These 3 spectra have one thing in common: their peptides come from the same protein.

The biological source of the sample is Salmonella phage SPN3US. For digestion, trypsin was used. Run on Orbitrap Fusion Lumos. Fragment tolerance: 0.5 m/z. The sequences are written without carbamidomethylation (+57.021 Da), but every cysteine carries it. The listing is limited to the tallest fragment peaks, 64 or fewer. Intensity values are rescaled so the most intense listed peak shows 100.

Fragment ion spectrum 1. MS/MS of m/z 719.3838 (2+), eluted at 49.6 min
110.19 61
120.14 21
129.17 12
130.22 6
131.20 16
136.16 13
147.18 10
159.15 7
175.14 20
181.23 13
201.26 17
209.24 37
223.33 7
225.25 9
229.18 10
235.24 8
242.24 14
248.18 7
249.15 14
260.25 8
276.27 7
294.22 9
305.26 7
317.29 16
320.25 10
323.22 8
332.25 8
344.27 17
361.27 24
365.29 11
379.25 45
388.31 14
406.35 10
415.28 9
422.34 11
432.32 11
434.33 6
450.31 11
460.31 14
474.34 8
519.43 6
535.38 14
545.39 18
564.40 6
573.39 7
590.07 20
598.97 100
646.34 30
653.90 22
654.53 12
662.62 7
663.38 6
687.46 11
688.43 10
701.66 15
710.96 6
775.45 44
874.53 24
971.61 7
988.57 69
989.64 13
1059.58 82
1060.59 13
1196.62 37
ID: IQHANVETAIWR - 99%
Matched peaks: 175.14: y(1), 474.34: y(3), 545.39: y(4), 646.34: y(5), 775.45: y(6), 874.53: y(7), 988.57: y(8), 1059.58: y(9), 1196.62: y(10), 598.97: y(10) 2+, 242.24: b(2), 379.25: b(3), 450.31: b(4), 564.40: b(5), 332.25: b(6) 2+, 344.27: y(2)-NH3, 971.61: y(8)-NH3, 653.90: y(11)-H2O 2+, 225.25: b(2)-NH3, 432.32: b(4)-H2O, 422.34: a(4), 361.27: y(2) or b(3)-H2O, 110.19: immonium H, 159.15: immonium W, 989.64: y(8) isotope

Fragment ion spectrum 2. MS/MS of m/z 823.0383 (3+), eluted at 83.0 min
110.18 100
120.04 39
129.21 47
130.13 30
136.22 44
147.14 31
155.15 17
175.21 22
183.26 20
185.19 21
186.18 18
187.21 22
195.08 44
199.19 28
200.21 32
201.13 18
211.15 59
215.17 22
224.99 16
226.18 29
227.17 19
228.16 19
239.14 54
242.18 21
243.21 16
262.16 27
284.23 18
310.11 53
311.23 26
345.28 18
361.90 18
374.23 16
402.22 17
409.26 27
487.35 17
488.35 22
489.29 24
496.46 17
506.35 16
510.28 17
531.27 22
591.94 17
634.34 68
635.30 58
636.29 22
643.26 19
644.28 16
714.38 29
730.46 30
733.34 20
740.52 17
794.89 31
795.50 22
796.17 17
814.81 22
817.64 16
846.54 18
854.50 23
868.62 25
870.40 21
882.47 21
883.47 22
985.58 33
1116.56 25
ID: HGDPTLTCHYFEEFVPGAFDK - 99%
Matched peaks: 147.14: y(1), 262.16: y(2), 409.26: y(3), 634.34: y(6), 733.34: y(7), 643.26: y(11) 2+, 195.08: b(2), 310.11: b(3), 361.90: b(7) 2+, 882.47: b(8), 510.28: b(9) 2+, 591.94: b(10) 2+, 129.21: y(1)-H2O, 985.58: b(17)-H2O 2+, 110.18: immonium H, 120.04: immonium F, 136.22: immonium Y

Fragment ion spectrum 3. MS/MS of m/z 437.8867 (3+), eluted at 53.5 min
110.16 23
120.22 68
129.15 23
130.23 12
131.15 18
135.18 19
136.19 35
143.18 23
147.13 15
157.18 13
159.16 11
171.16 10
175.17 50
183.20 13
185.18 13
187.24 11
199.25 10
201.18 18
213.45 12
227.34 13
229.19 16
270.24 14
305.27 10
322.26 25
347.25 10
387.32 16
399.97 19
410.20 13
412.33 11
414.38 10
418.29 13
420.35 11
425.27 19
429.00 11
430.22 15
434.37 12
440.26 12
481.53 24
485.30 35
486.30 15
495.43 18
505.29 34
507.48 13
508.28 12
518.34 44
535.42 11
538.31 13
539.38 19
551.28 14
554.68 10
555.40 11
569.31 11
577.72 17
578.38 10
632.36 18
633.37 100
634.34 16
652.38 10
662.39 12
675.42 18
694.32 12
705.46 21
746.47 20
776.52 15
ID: DGHDIVGIAQMR - 99%
Matched peaks: 175.17: y(1), 434.37: y(3), 505.29: y(4), 675.42: y(6), 425.27: b(4), 538.31: b(5), 694.32: b(7), 569.31: b(11) 2+, 157.18: y(1)-H2O, 110.16: immonium H

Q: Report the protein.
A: Putative GCN5-related N-acetyltransferase (SPN3US_0104, G5DEJ7).

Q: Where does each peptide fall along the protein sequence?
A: HGDPTLTCHYFEEFVPGAFDK (61-81), IQHANVETAIWR (190-201), DGHDIVGIAQMR (202-213).

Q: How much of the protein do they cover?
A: They cover 14% of the protein, 45 of its 332 residues.